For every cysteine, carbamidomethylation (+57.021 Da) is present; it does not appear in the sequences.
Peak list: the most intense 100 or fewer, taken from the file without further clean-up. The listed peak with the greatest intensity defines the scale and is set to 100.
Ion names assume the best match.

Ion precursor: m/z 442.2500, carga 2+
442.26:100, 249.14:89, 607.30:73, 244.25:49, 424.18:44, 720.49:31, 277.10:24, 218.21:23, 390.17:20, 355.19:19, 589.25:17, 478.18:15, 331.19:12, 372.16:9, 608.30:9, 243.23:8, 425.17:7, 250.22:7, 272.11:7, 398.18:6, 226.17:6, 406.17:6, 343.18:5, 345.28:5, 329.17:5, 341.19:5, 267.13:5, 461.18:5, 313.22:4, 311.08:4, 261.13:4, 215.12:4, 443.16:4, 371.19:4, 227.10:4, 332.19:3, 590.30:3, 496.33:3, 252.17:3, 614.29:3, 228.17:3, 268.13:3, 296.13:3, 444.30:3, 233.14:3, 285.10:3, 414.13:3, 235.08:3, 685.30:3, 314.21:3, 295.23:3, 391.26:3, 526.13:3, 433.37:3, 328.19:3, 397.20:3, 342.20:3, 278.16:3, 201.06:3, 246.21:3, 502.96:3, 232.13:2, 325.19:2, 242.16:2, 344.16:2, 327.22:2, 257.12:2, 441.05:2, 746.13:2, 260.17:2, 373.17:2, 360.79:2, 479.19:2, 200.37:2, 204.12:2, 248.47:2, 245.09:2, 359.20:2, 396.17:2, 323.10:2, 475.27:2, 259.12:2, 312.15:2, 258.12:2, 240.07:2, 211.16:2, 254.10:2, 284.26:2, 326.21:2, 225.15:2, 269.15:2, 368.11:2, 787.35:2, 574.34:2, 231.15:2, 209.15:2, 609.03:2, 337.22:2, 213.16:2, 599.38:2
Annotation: 218.21 y2; 331.19 y3; 478.18 y4; 607.30 y5; 720.49 y6; 277.10 b2; 406.17 b3; 201.06 y2-NH3; 313.22 y3-H2O; 589.25 y5-H2O; 259.12 b2-H2O; 249.14 a2; 479.19 y4 M+1; 608.30 y5 M+1
Potential peptides:
1. YIEFLAK (prob. 99%)
Chemical formula: C44H66N8O11
Explained intensity: 39%
Backbone bonds with an ion: 5 of 6
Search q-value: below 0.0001
From protein: Sporulation kinase E (kinE, O31661)
Organism: Bacillus subtilis
Precursor neutral mass: 882.485 Da

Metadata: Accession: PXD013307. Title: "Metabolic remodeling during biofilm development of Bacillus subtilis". The sample derives from Bacillus subtilis subsp. subtilis NCIB 3610 = ATCC 6051 = DSM 10. Proteolysis: trypsin. Spectra were acquired by HCD fragmentation. Fragment masses are of low resolution, good to about 0.5 m/z.